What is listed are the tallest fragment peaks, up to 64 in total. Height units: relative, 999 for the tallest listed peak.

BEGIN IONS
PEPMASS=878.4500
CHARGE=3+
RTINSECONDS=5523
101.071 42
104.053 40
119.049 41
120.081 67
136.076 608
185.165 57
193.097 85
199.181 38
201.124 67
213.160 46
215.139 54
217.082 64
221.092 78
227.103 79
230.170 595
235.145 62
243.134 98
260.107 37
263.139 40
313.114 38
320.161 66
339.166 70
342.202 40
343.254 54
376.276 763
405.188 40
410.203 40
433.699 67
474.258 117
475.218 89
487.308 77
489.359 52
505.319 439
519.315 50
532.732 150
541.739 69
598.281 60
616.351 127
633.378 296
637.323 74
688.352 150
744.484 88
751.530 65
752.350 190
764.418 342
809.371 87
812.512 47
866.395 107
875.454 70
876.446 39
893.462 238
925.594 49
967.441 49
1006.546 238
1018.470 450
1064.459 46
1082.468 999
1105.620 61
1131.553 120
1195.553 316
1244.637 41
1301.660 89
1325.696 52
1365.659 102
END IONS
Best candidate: [+229.1629]-PM[+15.9949]YDGGTDIIGYVLEMQEK[+229.1629] (moderate, 70%) / [+229.1629]-P[+15.9949]MYDGGTDIIGYVLEMQEK[+229.1629] (very weak, 30%)
From protein: Titin (Ttn, A2ASS6) | Residues: 31154-31172 | Measured neutral mass: 2632.328 Da
Peak annotations (top candidate): 376.28 = y1 +K[+229.1629], 505.32 = y2 +E, 633.38 = y3 +Q, 764.42 = y4 +M, 893.46 = y5 +E, 1006.55 = y6 +L, 1105.62 = y7 +V, 1325.70 = y9 +GY, 474.26 = b2 +[+229.1629]-PM[+15.9949], 637.32 = b3 +Y, 752.35 = b4 +D, 809.37 = b5 +G, 866.40 = b6 +G, 967.44 = b7 +T, 1082.47 = b8 +D, 1195.55 = b9 +I, 1365.66 = b11 +IG, 487.31 = y2-H2O, 616.35 = y3-NH3, 875.45 = y5-H2O, 688.35 = b4-CH4SO, 1018.47 = b8-CH4SO, 1064.46 = b8-H2O, 1131.55 = b9-CH4SO, 1244.64 = b10-CH4SO, 1301.66 = b11-CH4SO, 185.17 = int(VL-CO), 193.10 = int(GY-CO), 213.16 = int(VL), 215.14 = int(LE-CO), 217.08 = int(TD), 221.09 = int(GY), 235.15 = int(YV-CO), 243.13 = int(LE), 260.11 = int(MQ), 263.14 = int(YV), 320.16 = int(GYV), 342.20 = int(DII), 101.07 = immonium Q, 104.05 = immonium M, 136.08 = immonium Y, 230.17 = tag ion

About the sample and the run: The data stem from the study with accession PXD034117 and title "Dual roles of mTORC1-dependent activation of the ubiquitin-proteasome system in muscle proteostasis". Sampled organism(s): Mus musculus. Experimental condition: material: skeletal muscle. The peptides come from proteins digested with trypsin. The spectra were recorded on Q Exactive HF.